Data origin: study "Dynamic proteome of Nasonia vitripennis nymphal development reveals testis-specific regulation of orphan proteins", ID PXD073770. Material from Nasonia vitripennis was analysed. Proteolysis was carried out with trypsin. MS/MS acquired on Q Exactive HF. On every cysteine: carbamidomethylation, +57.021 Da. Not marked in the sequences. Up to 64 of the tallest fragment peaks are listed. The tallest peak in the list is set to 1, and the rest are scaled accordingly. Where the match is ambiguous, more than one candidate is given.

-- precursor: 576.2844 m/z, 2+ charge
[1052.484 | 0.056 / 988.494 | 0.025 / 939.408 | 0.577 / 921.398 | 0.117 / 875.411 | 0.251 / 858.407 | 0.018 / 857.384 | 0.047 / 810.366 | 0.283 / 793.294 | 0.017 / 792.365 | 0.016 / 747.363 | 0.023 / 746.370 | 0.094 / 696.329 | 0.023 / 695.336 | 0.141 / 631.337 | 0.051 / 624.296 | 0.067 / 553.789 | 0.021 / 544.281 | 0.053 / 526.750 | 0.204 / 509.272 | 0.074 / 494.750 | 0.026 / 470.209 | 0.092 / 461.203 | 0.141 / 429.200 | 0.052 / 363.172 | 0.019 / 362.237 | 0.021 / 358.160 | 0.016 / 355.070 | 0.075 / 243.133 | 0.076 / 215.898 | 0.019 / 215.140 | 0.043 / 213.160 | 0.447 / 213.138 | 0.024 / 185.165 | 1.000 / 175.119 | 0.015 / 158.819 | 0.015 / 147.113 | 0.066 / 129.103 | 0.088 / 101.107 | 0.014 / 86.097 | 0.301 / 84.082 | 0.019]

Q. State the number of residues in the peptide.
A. Length: 10 residues.

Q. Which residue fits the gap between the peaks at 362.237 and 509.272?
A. The spacing of 147.035 matches methionine (M) with oxidation, whose residue mass is 147.035.

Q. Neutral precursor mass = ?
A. M = (m/z − 1.00728) × 2 = 1150.554 Da.

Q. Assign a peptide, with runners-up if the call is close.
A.
* VLEDADM[Oxidation]SKK (prob. 99%)

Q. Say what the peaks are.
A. 147.11 y1, 362.24 y3, 509.27 y4, 624.30 y5, 695.34 y6, 810.37 y7, 939.41 y8, 470.21 y8++, 1052.48 y9, 526.75 y9++, 213.16 b2, 129.10 y1-H2O, 631.34 y6-CH4SO, 746.37 y7-CH4SO, 792.37 y7-H2O, 875.41 y8-CH4SO, 921.40 y8-H2O, 461.20 y8-H2O++, 988.49 y9-CH4SO, 494.75 y9-CH4SO++, 185.17 a2, 544.28 precursor-CH4SO++, 215.14 LE-CO internal, 243.13 LE internal, 358.16 LED internal, 363.17 M[Oxidation]SK internal, 429.20 LEDA internal, 84.08 Imm-K-NH3, 86.10 Imm-L/I, 101.11 Imm-K

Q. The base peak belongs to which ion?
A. The ion a2 accounts for m/z 185.165: the first 2 residues (VL), charge 1+, minus CO.

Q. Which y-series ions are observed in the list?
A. y1, y3, y4, y5, y6, y7, y8 and y9.